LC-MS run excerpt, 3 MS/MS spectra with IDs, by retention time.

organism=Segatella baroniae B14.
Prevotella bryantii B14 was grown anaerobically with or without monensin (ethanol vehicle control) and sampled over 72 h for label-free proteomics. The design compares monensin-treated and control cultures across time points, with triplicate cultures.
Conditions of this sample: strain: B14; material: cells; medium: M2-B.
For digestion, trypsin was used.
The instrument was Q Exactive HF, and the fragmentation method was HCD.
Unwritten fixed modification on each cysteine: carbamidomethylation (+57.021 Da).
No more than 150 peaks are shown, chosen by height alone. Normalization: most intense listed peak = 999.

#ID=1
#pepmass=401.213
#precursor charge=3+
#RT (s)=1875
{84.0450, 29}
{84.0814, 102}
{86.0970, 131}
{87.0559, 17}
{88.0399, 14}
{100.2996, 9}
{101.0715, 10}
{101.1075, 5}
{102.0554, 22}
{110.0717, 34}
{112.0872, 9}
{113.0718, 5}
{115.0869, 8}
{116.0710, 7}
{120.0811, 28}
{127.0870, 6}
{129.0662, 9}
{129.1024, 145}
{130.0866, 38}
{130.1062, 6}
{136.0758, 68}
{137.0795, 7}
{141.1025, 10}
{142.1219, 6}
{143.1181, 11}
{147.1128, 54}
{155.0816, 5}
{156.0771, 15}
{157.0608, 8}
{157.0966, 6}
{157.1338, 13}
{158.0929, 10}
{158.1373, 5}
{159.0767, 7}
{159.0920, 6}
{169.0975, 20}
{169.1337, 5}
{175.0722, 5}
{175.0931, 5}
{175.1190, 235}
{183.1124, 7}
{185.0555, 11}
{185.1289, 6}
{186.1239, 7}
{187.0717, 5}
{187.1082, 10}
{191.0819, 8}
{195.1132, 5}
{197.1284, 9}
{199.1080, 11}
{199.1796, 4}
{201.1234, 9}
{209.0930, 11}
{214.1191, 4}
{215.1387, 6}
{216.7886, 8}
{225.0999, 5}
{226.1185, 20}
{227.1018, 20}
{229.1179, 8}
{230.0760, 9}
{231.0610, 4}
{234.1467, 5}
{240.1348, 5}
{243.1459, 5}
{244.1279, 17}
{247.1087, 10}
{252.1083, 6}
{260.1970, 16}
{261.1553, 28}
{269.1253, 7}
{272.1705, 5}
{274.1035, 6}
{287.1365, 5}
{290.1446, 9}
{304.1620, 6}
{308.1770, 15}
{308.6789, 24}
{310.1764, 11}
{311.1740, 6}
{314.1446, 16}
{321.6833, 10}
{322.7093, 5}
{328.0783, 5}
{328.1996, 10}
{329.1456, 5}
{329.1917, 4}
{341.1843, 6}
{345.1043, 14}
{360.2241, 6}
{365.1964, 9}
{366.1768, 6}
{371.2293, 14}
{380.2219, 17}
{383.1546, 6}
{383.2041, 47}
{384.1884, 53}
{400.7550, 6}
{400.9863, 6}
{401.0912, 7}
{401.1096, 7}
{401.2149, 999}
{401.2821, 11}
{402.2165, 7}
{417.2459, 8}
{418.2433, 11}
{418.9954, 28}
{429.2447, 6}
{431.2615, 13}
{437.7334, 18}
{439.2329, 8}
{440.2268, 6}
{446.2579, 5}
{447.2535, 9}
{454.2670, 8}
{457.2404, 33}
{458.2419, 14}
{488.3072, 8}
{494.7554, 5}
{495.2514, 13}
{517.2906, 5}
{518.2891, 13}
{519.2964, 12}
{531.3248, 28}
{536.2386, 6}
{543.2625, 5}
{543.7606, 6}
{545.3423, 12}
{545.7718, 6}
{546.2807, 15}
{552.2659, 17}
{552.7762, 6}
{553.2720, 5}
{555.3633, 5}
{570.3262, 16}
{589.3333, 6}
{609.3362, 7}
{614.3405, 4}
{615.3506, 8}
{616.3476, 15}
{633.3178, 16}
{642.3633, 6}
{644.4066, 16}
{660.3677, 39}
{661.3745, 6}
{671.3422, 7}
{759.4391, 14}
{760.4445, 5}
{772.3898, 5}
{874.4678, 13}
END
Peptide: VNNDVELKDR - 0.90
PTMs: none
Backbone bonds with an ion: 8 of 9
Assigned peaks: 175.1190: y1, 290.1446: y2, 418.2433: y3, 531.3248: y4, 660.3677: y5, 759.4391: y6, 380.2219: y6^2, 874.4678: y7, 437.7334: y7^2, 494.7554: y8^2, 214.1191: b2, 158.0929: y1-NH3, 642.3633: y5-H2O, 321.6833: y5-H2O^2, 543.2625: y9-NH3^2, 186.1239: a2, 329.1456: internal NDV, 371.2293: internal ELK, 84.0450: imm(E-H2O), 84.0814: imm(K-NH3), 86.0970: imm(L/I), 87.0559: imm(N), 88.0399: imm(D), 101.1075: imm(K), 102.0554: imm(E), 112.0872: imm(R-NH3), 543.7606: y9-NH3^2 iso1, 661.3745: y5 iso1, 760.4445: y6 iso1

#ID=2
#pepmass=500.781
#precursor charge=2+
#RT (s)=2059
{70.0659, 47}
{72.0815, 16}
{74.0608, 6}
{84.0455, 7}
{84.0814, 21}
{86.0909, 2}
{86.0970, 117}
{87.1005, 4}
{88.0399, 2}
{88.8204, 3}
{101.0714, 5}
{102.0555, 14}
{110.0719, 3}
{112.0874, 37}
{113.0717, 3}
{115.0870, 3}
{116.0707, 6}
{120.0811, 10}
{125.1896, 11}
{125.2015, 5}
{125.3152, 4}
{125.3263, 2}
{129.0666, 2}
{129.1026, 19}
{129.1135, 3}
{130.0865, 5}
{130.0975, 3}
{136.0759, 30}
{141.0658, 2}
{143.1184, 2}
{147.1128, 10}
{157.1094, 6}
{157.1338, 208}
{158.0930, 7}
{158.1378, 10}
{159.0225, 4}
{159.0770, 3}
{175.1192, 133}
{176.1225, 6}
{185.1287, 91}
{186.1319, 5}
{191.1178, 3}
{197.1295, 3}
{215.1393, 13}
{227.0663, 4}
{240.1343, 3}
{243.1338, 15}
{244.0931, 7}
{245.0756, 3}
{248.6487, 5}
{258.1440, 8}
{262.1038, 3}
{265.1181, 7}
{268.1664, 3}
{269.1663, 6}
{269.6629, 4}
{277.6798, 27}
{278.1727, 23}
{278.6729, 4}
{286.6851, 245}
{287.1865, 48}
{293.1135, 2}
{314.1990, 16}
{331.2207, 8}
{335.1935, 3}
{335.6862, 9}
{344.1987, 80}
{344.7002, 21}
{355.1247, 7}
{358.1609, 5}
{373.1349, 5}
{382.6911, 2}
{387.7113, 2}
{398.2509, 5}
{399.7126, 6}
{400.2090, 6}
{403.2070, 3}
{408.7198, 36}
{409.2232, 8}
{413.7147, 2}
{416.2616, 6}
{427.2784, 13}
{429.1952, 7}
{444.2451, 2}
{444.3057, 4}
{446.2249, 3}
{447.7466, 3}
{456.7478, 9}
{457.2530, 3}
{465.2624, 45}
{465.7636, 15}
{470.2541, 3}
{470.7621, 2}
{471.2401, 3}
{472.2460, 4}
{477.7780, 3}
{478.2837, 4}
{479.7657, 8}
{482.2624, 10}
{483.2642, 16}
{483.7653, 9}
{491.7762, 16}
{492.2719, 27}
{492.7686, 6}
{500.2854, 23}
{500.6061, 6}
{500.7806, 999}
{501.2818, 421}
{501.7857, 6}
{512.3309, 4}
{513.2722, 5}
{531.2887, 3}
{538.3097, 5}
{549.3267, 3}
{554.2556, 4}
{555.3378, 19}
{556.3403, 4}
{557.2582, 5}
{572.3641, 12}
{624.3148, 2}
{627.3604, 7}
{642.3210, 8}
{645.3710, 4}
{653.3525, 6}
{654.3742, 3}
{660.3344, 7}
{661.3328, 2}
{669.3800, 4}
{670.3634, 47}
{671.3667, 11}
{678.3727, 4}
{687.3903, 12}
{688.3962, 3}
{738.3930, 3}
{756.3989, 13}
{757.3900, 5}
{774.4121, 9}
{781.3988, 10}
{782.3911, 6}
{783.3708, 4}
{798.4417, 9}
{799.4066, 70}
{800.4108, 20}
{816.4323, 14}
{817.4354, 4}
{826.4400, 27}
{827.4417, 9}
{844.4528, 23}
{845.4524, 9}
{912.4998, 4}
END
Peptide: ALEDQIRR - 0.99
PTMs: none
Backbone bonds with an ion: 7 of 7
Assigned peaks: 175.1192: y1, 331.2207: y2, 444.3057: y3, 572.3641: y4, 286.6851: y4^2, 687.3903: y5, 344.1987: y5^2, 816.4323: y6, 408.7198: y6^2, 465.2624: y7^2, 185.1287: b2, 429.1952: b4, 557.2582: b5, 826.4400: b7, 157.1094: y1-H2O, 158.0930: y1-NH3, 427.2784: y3-NH3, 555.3378: y4-NH3, 278.1727: y4-NH3^2, 669.3800: y5-H2O, 670.3634: y5-NH3, 335.1935: y5-H2O^2, 335.6862: y5-NH3^2, 799.4066: y6-NH3, 399.7126: y6-H2O^2, 400.2090: y6-NH3^2, 456.7478: y7-NH3^2, 157.1338: a2, 491.7762: precursor-H2O^2, 492.2719: precursor-NH3^2, 500.7806: precursor^2, 215.1393: internal LE-CO, 227.0663: internal ED-H2O, 243.1338: internal LE, 244.0931: internal DQ, 245.0756: internal ED, 355.1247: internal EDQ-H2O, 358.1609: internal LED, 373.1349: internal EDQ, 398.2509: internal QIR, 84.0455: imm(E-H2O), 86.0970: imm(L/I), 88.0399: imm(D), 101.0714: imm(Q), 102.0555: imm(E), 112.0874: imm(R-NH3), 129.1135: imm(R), 87.1005: imm(L/I) iso1, 158.1378: a2 iso1, 176.1225: y1 iso1, 186.1319: b2 iso1, 278.6729: y4-NH3^2 iso1, 287.1865: y4^2 iso1, 344.7002: y5^2 iso1, 409.2232: y6^2 iso1, 457.2530: y7-NH3^2 iso1, 465.7636: y7^2 iso1, 501.2818: precursor^2 iso1, 501.7857: precursor^2 iso2, 556.3403: y4-NH3 iso1, 671.3667: y5-NH3 iso1, 688.3962: y5 iso1, 800.4108: y6-NH3 iso1, 817.4354: y6 iso1, 827.4417: b7 iso1

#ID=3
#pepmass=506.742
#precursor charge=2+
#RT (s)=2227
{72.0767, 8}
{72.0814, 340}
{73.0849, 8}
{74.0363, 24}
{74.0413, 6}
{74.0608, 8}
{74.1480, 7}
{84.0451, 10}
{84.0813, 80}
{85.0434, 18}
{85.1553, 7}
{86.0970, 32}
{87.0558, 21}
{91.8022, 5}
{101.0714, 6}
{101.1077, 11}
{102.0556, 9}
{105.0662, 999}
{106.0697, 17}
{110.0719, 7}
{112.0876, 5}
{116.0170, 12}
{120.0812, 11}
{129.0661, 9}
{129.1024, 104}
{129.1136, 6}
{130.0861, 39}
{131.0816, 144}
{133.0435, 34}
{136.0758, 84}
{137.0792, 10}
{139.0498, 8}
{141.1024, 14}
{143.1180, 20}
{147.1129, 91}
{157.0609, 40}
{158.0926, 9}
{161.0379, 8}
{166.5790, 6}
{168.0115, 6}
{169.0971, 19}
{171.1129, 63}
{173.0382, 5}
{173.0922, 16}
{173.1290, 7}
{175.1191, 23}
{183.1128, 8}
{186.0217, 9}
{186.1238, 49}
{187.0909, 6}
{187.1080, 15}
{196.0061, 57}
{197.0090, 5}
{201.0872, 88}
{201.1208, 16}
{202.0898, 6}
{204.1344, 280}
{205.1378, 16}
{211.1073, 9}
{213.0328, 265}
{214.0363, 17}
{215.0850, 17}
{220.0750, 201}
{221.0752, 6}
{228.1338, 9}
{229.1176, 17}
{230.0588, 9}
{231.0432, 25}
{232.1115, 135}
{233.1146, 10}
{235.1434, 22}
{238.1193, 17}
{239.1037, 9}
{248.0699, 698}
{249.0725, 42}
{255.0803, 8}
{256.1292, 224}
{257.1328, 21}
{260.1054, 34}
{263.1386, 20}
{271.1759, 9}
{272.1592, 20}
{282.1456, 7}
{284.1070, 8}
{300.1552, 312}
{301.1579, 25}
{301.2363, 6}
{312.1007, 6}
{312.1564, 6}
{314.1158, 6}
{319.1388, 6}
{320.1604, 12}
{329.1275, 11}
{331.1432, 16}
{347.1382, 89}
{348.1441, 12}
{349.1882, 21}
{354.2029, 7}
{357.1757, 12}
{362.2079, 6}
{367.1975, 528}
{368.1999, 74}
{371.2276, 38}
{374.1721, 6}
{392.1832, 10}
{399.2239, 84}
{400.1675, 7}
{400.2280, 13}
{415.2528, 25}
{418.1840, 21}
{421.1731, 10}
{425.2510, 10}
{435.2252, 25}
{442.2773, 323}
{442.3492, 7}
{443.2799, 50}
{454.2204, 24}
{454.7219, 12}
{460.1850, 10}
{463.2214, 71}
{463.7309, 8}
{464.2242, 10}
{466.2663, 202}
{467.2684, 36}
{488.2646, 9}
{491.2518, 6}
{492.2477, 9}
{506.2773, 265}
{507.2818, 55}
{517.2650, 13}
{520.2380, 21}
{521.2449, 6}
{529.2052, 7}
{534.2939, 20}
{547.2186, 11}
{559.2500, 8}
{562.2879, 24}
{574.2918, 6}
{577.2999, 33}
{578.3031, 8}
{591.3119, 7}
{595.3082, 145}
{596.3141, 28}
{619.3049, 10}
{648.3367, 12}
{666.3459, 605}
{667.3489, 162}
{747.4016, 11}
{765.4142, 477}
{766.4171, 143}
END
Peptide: SCVAEVYGK - 0.99
PTMs: only the fixed ones
Backbone bonds with an ion: 8 of 8
Assigned peaks: 147.1129: y1, 204.1344: y2, 367.1975: y3, 466.2663: y4, 595.3082: y5, 666.3459: y6, 765.4142: y7, 463.2214: y8^2, 248.0699: b2, 347.1382: b3, 547.2186: b5, 129.1024: y1-H2O, 130.0861: y1-NH3, 186.1238: y2-H2O, 187.1080: y2-NH3, 349.1882: y3-H2O, 577.2999: y5-H2O, 648.3367: y6-H2O, 747.4016: y7-H2O, 454.2204: y8-H2O^2, 230.0588: b2-H2O, 329.1275: b3-H2O, 400.1675: b4-H2O, 529.2052: b5-H2O, 220.0750: a2, 143.1180: internal VA-CO, 171.1129: internal VA, 173.0922: internal AE-CO, 201.0872: internal AE, 211.1073: internal EV-H2O, 229.1176: internal EV, 232.1115: internal CV-CO, 235.1434: internal VY-CO, 260.1054: internal CV, 263.1386: internal VY, 282.1456: internal VAE-H2O, 300.1552: internal VAE, 320.1604: internal VYG, 331.1432: internal CVA, 374.1721: internal EVY-H2O, 392.1832: internal EVY, 399.2239: internal VAEV, 460.1850: internal CVAE, 72.0814: imm(V), 84.0451: imm(E-H2O), 84.0813: imm(K-NH3), 101.1077: imm(K), 102.0556: imm(E), 133.0435: imm(C(cam)), 136.0758: imm(Y), 73.0849: imm(V) iso1, 137.0792: imm(Y) iso1, 202.0898: internal AE iso1, 205.1378: y2 iso1, 233.1146: internal CV-CO iso1, 249.0725: b2 iso1, 301.1579: internal VAE iso1, 348.1441: b3 iso1, 368.1999: y3 iso1, 400.2280: internal VAEV iso1, 454.7219: y8-H2O^2 iso1, 467.2684: y4 iso1, 578.3031: y5-H2O iso1, 596.3141: y5 iso1, 667.3489: y6 iso1, 766.4171: y7 iso1